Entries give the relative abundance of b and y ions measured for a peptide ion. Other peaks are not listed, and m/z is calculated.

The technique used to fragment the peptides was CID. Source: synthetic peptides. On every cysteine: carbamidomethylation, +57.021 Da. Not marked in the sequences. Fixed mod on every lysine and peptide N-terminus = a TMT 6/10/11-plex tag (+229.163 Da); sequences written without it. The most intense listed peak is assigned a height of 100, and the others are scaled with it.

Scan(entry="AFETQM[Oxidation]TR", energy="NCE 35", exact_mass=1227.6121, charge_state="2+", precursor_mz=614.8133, peaks=[(175.119,3,"y1"),(276.167,7,"y2"),(301.207,34,"b1"),(423.202,2,"y3"),(448.276,25,"b2"),(464.713,5,"y7^2+"),(551.261,4,"y4"),(577.318,100,"b3"),(652.308,55,"y5"),(678.366,19,"b4"),(781.351,18,"y6"),(806.425,48,"b5"),(928.419,43,"y7"),(953.460,17,"b6"),(1054.508,18,"b7")])

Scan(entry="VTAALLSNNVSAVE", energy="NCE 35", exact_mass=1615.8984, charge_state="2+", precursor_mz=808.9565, peaks=[(247.129,10,"y2"),(329.239,10,"b1"),(405.198,19,"y4"),(501.323,10,"b3"),(572.361,24,"b4"),(618.309,5,"y6"),(685.445,100,"b5"),(732.352,24,"y7"),(798.529,71,"b6"),(819.384,38,"y8"),(885.561,43,"b7"),(932.468,24,"y9"),(999.604,10,"b8"),(1045.552,10,"y10"),(1113.646,14,"b9"),(1116.589,5,"y11"),(1212.715,62,"b10"),(1288.674,5,"y13"),(1299.747,10,"b11"),(1370.784,29,"b12")])

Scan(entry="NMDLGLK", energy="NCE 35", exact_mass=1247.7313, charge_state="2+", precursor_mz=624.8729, peaks=[(344.213,13,"b1"),(376.276,19,"y1"),(475.254,9,"b2"),(489.360,5,"y2"),(546.381,23,"y3"),(590.281,100,"b3"),(659.465,88,"y4"),(703.365,12,"b4"),(760.386,10,"b5"),(774.492,17,"y5"),(873.470,13,"b6"),(905.533,13,"y6")])

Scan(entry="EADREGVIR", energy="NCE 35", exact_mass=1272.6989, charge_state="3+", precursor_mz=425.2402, peaks=[(175.119,25,"y1"),(287.171,2,"y5^2+"),(288.203,9,"y2"),(351.193,24,"b4^2+"),(359.213,14,"b1"),(365.222,100,"y6^2+"),(387.271,6,"y3"),(415.714,8,"b5^2+"),(430.250,8,"b2"),(444.293,41,"y4"),(458.254,29,"y8^2+"),(493.759,39,"b7^2+"),(545.277,68,"b3"),(550.301,69,"b8^2+"),(573.336,23,"y5"),(986.510,4,"b7")])

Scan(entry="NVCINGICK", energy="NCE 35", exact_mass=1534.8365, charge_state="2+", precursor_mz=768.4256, peaks=[(344.213,63,"b1"),(376.276,28,"y1"),(443.282,43,"b2"),(536.306,80,"y2"),(547.288,1,"y7^2+"),(603.312,71,"b3"),(649.390,17,"y3"),(706.412,68,"y4"),(716.396,46,"b4"),(820.455,95,"y5"),(830.439,47,"b5"),(887.461,36,"b6"),(933.539,47,"y6"),(1000.545,46,"b7"),(1093.570,100,"y7"),(1160.575,19,"b8"),(1192.638,37,"y8")])

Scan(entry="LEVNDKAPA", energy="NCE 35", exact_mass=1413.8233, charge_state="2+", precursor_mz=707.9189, peaks=[(343.254,3,"b1"),(472.297,10,"b2"),(571.365,4,"b3"),(579.350,16,"b6^2+"),(615.403,100,"y4"),(663.395,5,"b8^2+"),(685.408,4,"b4"),(730.430,2,"y5"),(800.435,33,"b5"),(844.473,5,"y6"),(943.541,6,"y7"),(1072.584,7,"y8"),(1228.730,2,"b7")])

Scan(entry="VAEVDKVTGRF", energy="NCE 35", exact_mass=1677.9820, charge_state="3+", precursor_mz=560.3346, peaks=[(329.239,6,"b1"),(400.276,4,"b2"),(468.795,100,"y6^2+"),(480.257,2,"y4"),(526.309,4,"y7^2+"),(529.318,15,"b3"),(550.839,11,"b6^2+"),(575.843,19,"y8^2+"),(600.374,19,"b7^2+"),(628.387,4,"b4"),(640.364,4,"y9^2+"),(650.897,13,"b8^2+"),(675.883,23,"y10^2+"),(679.408,9,"b9^2+"),(743.414,45,"b5")])

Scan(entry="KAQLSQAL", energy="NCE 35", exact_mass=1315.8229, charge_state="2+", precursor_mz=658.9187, peaks=[(331.198,1,"y3"),(450.308,12,"b4^2+"),(493.824,11,"b5^2+"),(557.853,82,"b6^2+"),(587.428,7,"b1"),(593.371,100,"b7^2+"),(786.524,5,"b3"),(899.608,6,"b4"),(986.640,5,"b5")])

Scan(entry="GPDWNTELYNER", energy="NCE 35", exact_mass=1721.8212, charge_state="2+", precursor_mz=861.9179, peaks=[(287.192,6,"b1"),(304.162,1,"y2"),(384.244,2,"b2"),(418.204,2,"y3"),(499.271,79,"b3"),(581.268,5,"y4"),(685.351,6,"b4"),(694.352,21,"y5"),(718.826,5,"y11^2+"),(799.394,7,"b5"),(823.394,3,"y6"),(900.441,3,"b6"),(924.442,4,"y7"),(1029.484,22,"b7"),(1038.485,8,"y8"),(1142.568,12,"b8"),(1224.564,100,"y9"),(1305.631,11,"b9"),(1339.591,1,"y10"),(1419.674,3,"b10"),(1436.644,13,"y11"),(1548.717,15,"b11")])